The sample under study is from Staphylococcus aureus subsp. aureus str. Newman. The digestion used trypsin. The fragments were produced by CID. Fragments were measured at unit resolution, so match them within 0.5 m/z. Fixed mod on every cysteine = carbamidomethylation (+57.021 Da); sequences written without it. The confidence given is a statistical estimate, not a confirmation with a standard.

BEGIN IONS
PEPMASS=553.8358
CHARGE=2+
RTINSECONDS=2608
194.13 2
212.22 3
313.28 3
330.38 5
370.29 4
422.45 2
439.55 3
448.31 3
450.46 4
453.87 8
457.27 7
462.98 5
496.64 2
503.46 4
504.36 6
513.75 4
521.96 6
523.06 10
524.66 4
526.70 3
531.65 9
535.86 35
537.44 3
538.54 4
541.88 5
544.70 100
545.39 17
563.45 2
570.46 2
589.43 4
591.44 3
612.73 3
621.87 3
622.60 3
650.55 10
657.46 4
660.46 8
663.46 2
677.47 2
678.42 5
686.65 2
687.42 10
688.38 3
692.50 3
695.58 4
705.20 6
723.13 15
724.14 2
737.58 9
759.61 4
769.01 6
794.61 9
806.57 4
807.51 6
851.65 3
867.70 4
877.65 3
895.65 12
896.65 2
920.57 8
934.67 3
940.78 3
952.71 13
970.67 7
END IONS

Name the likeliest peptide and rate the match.
- R[Label:13C(6)15N(4)]LGISLSGTGK[Label:13C(6)15N(2)] (confidence 99%)

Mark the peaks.
212.22 = y2, 313.28 = y3, 370.29 = y4, 457.27 = y5, 570.46 = y6, 657.46 = y7, 450.46 = b4, 537.44 = b5, 650.55 = b6, 737.58 = b7, 794.61 = b8, 895.65 = b9, 952.71 = b10, 877.65 = b9-H2O, 934.67 = b10-H2O, 422.45 = a4, 544.70 = parent-H2O²⁺, 896.65 = b9 iso1

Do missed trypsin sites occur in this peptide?
Count: 0.

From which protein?
Small ribosomal subunit protein uS4 (rpsD, A6QHQ3), residues 14 to 24.